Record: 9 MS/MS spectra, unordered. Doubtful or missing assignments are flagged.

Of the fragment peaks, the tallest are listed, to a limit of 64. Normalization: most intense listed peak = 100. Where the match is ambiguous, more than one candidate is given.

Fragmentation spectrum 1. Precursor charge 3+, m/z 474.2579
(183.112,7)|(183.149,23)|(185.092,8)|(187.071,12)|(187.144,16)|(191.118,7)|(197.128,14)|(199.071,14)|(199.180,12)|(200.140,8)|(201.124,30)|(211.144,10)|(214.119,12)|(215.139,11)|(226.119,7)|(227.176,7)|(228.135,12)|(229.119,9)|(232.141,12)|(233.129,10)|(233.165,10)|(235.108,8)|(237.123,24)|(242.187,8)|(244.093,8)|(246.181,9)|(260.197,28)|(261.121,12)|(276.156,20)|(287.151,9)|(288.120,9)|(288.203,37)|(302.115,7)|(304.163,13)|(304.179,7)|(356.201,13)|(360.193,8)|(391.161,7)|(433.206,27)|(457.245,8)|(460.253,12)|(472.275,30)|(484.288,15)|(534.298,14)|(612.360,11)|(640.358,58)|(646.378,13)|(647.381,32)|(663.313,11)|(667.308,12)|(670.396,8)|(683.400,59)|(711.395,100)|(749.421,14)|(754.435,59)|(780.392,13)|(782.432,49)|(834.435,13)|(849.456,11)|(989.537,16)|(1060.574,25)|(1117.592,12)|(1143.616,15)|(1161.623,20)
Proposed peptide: unidentified

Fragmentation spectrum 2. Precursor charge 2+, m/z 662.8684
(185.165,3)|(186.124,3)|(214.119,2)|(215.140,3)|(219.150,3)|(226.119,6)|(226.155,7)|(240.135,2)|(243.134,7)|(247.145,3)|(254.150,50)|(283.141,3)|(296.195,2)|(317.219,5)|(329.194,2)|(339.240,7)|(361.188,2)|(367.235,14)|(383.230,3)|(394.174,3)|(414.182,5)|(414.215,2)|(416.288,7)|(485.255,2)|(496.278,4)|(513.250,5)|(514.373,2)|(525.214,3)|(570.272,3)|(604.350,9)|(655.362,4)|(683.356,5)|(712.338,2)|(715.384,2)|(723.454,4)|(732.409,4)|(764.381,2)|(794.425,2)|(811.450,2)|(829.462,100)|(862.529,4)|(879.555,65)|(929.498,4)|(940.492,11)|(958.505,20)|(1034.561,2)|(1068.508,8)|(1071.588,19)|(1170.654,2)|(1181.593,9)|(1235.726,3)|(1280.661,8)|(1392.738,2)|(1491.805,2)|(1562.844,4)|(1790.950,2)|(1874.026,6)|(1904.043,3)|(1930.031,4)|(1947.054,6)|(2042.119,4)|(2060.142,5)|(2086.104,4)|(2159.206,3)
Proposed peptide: no reliable match

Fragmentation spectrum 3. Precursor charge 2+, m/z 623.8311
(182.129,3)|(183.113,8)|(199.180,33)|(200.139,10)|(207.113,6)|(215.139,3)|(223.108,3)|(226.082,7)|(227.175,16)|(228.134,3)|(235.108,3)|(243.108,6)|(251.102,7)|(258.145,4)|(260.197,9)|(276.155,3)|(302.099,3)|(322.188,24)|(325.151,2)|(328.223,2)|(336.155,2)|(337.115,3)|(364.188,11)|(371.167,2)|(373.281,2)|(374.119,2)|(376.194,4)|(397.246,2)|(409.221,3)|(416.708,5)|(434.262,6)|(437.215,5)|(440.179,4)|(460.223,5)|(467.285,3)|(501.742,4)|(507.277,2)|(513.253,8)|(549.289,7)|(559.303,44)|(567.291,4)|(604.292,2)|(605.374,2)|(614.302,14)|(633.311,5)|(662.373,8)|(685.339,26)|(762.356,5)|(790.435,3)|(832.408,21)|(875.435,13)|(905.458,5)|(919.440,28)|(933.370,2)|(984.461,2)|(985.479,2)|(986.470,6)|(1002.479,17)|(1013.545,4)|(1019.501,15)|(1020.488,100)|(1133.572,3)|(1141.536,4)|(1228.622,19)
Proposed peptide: no peptide assigned

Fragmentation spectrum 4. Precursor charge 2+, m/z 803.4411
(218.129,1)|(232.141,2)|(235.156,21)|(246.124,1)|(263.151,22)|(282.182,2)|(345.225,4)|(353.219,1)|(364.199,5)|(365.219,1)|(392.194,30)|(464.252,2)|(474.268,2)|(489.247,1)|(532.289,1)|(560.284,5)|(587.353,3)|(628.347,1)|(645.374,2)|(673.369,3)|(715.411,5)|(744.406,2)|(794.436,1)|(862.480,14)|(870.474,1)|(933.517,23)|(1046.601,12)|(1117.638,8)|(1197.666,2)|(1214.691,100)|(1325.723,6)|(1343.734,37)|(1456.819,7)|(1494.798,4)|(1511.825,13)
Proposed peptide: KM(ox)GQVLPFNMIRR, probability 0.30
Marked peaks: y7 at 933.517 | y8 at 1046.601 | b5 at 560.284 | b6 at 673.369 | a6 at 645.374 | a5 at 532.289 | precursor-H2O++ at 794.436

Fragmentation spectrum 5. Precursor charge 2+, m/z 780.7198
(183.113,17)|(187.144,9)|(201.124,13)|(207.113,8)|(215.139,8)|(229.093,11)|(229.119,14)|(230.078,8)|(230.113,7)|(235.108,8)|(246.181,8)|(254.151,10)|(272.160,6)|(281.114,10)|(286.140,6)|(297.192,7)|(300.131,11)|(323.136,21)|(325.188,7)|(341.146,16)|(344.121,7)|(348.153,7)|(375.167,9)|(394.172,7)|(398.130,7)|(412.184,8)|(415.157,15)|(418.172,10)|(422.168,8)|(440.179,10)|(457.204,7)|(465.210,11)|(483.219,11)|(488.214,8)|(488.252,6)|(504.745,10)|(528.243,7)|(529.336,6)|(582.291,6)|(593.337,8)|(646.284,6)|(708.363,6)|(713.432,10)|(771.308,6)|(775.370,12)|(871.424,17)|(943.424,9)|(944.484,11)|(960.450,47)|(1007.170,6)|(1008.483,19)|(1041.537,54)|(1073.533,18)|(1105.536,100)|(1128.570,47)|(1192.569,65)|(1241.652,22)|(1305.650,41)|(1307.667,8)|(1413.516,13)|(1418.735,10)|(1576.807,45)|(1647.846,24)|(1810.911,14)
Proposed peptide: not identified

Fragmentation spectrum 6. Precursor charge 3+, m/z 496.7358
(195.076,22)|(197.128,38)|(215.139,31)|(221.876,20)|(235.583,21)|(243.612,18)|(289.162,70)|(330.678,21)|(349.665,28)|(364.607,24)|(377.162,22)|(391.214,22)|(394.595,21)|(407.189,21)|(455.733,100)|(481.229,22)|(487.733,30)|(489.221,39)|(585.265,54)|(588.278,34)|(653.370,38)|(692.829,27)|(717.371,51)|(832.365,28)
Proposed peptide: not identified

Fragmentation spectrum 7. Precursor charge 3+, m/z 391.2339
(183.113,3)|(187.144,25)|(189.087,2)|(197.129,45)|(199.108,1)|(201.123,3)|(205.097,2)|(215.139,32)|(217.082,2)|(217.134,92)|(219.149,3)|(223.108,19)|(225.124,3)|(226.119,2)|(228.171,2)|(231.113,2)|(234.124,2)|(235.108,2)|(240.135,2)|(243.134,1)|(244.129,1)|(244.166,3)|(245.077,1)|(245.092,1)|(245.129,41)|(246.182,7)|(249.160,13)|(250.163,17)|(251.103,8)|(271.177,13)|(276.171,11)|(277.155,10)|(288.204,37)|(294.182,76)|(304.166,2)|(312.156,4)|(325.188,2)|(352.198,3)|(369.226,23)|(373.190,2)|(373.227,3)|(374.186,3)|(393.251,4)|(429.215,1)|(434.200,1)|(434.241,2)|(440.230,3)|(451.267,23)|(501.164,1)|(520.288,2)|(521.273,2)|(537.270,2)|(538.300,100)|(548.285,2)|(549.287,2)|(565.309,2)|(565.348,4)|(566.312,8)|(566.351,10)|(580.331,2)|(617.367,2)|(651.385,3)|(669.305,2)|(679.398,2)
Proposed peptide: no confident match

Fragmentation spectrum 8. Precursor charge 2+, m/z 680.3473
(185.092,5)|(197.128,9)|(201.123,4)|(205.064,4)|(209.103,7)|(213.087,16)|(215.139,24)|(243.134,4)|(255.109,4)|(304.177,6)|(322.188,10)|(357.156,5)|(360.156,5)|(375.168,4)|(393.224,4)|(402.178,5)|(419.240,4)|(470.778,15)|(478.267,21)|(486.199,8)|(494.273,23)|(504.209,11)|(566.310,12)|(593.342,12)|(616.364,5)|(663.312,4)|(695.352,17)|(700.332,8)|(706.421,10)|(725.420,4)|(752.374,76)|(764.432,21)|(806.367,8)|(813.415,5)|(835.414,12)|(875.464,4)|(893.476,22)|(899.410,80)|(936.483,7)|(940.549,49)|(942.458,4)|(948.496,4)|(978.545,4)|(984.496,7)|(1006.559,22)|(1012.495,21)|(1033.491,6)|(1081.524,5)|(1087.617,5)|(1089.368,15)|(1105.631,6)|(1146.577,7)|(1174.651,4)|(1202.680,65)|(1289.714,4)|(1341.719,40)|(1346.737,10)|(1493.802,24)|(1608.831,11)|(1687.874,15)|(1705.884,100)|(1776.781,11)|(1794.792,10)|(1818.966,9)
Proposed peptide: no peptide assigned

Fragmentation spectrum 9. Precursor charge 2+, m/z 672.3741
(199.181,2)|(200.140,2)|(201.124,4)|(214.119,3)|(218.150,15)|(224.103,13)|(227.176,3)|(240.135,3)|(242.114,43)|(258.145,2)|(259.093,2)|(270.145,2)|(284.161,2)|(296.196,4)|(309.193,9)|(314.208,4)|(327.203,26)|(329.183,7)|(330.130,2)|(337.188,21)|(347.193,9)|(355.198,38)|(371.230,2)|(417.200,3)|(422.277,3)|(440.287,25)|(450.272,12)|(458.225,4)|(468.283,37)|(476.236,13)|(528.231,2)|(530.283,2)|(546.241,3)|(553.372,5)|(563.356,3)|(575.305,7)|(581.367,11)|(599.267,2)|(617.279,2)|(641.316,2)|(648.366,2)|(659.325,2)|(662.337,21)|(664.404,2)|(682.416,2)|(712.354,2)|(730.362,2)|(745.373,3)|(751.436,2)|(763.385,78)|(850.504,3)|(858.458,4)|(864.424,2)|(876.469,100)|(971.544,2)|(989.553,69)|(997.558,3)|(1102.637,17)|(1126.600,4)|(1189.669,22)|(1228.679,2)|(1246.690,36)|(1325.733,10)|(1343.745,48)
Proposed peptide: no reliable match

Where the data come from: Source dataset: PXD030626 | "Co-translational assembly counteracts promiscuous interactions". The biological material was derived from Saccharomyces cerevisiae. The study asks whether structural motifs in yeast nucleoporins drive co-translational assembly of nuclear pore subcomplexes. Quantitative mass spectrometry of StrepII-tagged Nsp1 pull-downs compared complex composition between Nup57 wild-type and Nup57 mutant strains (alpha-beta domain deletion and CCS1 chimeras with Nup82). The digest was prepared with trypsin. Measurements were performed with Orbitrap Fusion Lumos as the instrument. Charge deconvolution was applied to those fragments whose charge was readable.